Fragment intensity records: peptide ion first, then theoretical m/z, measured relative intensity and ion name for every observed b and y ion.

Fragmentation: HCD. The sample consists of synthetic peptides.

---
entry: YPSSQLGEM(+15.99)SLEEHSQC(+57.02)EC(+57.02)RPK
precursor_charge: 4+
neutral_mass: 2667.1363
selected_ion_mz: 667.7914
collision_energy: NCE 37
productMz: [147.113,244.166,261.123,348.155,400.267,401.178,435.187,524.901,532.734,560.297,563.246,601.264,665.785,676.330,689.340,730.306,733.352,786.848,830.364,849.371,862.394,903.882,977.429,996.914,1064.461,1201.520,1204.517,1330.563,1459.605]
RelativeIntensity: [8,34,22,17,12,8,6,8,12,41,66,65,30,26,27,66,24,45,63,59,34,8,40,11,100,36,7,21,10]
ann: ["y1","y2","b2","b3","y3","y9³⁺","b4","y12³⁺","y8²⁺","y4","b5","y9²⁺","y10²⁺","b6","y5","y11²⁺","b7","y12²⁺","y13²⁺","y6","b8","y14²⁺","y7","y16²⁺","y8","y9","y20²⁺","y10","y11"]

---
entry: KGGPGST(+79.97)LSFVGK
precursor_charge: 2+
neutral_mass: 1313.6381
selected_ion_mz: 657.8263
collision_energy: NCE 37
productMz: [147.113,186.124,204.134,243.145,303.203,397.219,450.271,484.251,537.303,650.387,865.382,1012.450]
RelativeIntensity: [36,31,100,4,32,10,12,9,17,10,9,8]
ann: ["y1","b2","y2","b3","y3","b5","y4","b6","y5","y6","b9","b10"]

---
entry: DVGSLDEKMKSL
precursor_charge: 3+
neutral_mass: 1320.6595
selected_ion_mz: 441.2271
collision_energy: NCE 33
productMz: [132.102,215.103,219.134,347.229,368.207,425.721,478.269,482.263,525.779,554.289,606.364,735.407,850.434,963.518]
RelativeIntensity: [100,69,75,25,12,19,19,31,19,50,19,19,38,6]
ann: ["y1","b2","y2","y3","y6²⁺","y7²⁺","y4","y8²⁺","y9²⁺","y10²⁺","y5","y6","y7","y8"]

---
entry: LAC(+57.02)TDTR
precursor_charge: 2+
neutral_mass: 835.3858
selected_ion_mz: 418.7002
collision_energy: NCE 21
productMz: [175.119,185.128,276.167,326.640,345.159,362.158,391.194,492.241,561.234,652.272,723.309]
RelativeIntensity: [2,46,25,50,10,5,7,24,4,100,33]
ann: ["y1","b2","y2","y5²⁺","b3","y6²⁺","y3","y4","b5","y5","y6"]

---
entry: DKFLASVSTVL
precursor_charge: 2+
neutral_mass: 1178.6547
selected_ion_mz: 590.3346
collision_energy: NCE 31
productMz: [132.102,231.170,244.129,331.679,381.213,391.198,419.250,424.729,504.282,575.319,662.351,676.388,761.419,848.451,949.499,1048.567]
RelativeIntensity: [96,89,23,10,20,20,11,7,43,62,100,5,79,20,58,15]
ann: ["y1","y2","b2","b6²⁺","b7²⁺","b3","y4","b8²⁺","b4","b5","b6","y7","b7","b8","b9","b10"]

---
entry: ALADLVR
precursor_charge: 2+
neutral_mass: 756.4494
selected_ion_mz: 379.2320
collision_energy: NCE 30
productMz: [175.119,185.128,274.187,387.271,502.298,573.336,686.420]
RelativeIntensity: [12,20,3,32,22,100,5]
ann: ["y1","b2","y2","y3","y4","y5","y6"]

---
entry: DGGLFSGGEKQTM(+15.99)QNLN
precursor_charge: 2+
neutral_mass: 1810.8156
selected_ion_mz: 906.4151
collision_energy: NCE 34
productMz: [133.061,173.056,230.077,246.145,343.161,360.188,488.246,490.230,577.262,589.278,634.283,635.282,691.305,726.825,735.338,783.846,820.347,840.388,948.442,992.483,1076.501,1177.548,1178.547,1235.568,1322.600,1324.584,1452.642]
RelativeIntensity: [18,10,100,12,53,3,2,9,5,2,2,3,2,3,2,1,3,3,3,3,8,5,3,2,4,3,1]
ann: ["y1","b2","b3","y2","b4","y3","y4","b5","b6","b12²⁺","b7","y5","b8","b14²⁺","y13²⁺","b15²⁺","b9","b16²⁺","b10","y8","b11","b12","y10","y11","y12","b13","b14"]

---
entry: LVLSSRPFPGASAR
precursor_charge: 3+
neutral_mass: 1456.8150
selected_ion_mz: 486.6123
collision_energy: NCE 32
productMz: [175.119,213.160,279.653,461.247,523.281,558.299,566.797,623.339,672.873,802.421]
RelativeIntensity: [3,9,1,2,4,5,24,100,13,7]
ann: ["y1","b2","y6²⁺","y5","y10²⁺","y6","y11²⁺","y12²⁺","y13²⁺","y8"]

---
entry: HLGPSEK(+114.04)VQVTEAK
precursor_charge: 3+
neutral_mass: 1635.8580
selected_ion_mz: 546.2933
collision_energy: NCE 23
productMz: [147.113,218.150,251.150,308.172,338.187,347.193,387.721,432.222,448.240,481.756,492.257,508.790,547.309,573.312,595.320,621.299,645.844,665.354,675.367,693.865,710.365,745.884,750.407,774.436,863.437,962.505]
RelativeIntensity: [10,35,25,4,6,6,9,49,36,55,11,25,52,4,25,37,8,8,100,54,34,11,22,59,47,9]
ann: ["y1","y2","b2","b3","y6²⁺","y3","y7²⁺","b7²⁺","y4","b8²⁺","b5","y8²⁺","y5","y9²⁺","b10²⁺","b6","b11²⁺","y11²⁺","y6","y12²⁺","b12²⁺","b13²⁺","y13²⁺","y7","b7","b8"]

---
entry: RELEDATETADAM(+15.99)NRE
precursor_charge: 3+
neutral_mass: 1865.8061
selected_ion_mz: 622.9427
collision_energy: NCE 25
productMz: [148.060,283.124,286.151,304.162,318.642,322.156,357.674,376.156,408.198,411.674,418.204,462.198,472.720,523.243,526.719,528.278,558.762,565.240,577.243,616.276,636.277,643.305,651.794,714.342,751.304,815.389,822.341,860.384,923.389,944.432,1045.480,1052.431,1116.517,1153.479,1231.544]
RelativeIntensity: [11,1,1,4,8,2,5,10,17,15,19,24,10,30,4,8,4,28,3,9,43,25,3,54,100,39,48,7,41,48,9,9,4,1,3]
ann: ["y1","y4²⁺","b2","y2","y5²⁺","b5²⁺","b6²⁺","y6²⁺","b7²⁺","y7²⁺","y3","y8²⁺","b8²⁺","b9²⁺","y9²⁺","b4","b10²⁺","y4","y10²⁺","b11²⁺","y5","b5","b12²⁺","b6","y6","b7","y7","b15²⁺","y8","b8","b9","y9","b10","y10","b11"]

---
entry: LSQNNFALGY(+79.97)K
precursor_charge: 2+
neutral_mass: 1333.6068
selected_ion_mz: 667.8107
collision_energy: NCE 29
productMz: [147.113,201.123,329.182,390.142,443.225,447.164,557.268,560.248,567.753,611.269,631.285,704.336,775.373,778.354,888.457,892.396,1006.439,1134.498,1221.530]
RelativeIntensity: [16,19,2,19,3,100,2,65,22,24,80,3,3,43,2,35,74,3,32]
ann: ["y1","b2","b3","y2","b4","y3","b5","y4","y9²⁺","y10²⁺","y5","b6","b7","y6","b8","y7","y8","y9","y10"]

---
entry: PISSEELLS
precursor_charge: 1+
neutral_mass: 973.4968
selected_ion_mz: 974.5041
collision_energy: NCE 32
productMz: [211.144,219.134,298.176,385.208,514.251,643.293,756.377,869.461]
RelativeIntensity: [29,2,39,14,29,100,56,10]
ann: ["b2","y2","b3","b4","b5","b6","b7","b8"]

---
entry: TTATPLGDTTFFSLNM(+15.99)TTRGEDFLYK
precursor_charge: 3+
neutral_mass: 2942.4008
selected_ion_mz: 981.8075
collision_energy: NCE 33
productMz: [147.113,203.103,274.140,310.176,375.187,423.260,570.329,685.356,814.398,845.909,871.420,919.443,992.977,1027.521,1043.501,1094.025,1128.568,1151.538,1180.049,1229.616,1236.591,1253.605,1285.118,1317.623,1335.641,1690.811]
RelativeIntensity: [46,85,37,100,37,22,49,14,12,9,8,9,9,6,6,12,9,6,25,11,14,46,23,6,5,11]
ann: ["y1","b2","b3","y2","b4","y3","y4","y5","y6","y14²⁺","y7","y15²⁺","y16²⁺","y8","y17²⁺","y18²⁺","y9","y19²⁺","y20²⁺","y10","y21²⁺","b12","y22²⁺","b24²⁺","y23²⁺","y14"]

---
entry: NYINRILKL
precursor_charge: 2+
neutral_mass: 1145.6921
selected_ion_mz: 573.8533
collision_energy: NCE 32
productMz: [132.102,260.197,278.114,331.174,373.281,378.758,391.198,435.300,508.306,516.832,642.466,661.342,756.509,774.426,869.593,887.510,1015.605,1032.656]
RelativeIntensity: [13,41,36,7,6,2,11,5,4,16,7,25,58,34,100,80,7,8]
ann: ["y1","y2","b2","b5²⁺","y3","y6²⁺","b3","y7²⁺","b8²⁺","y8²⁺","y5","b5","y6","b6","y7","b7","b8","y8"]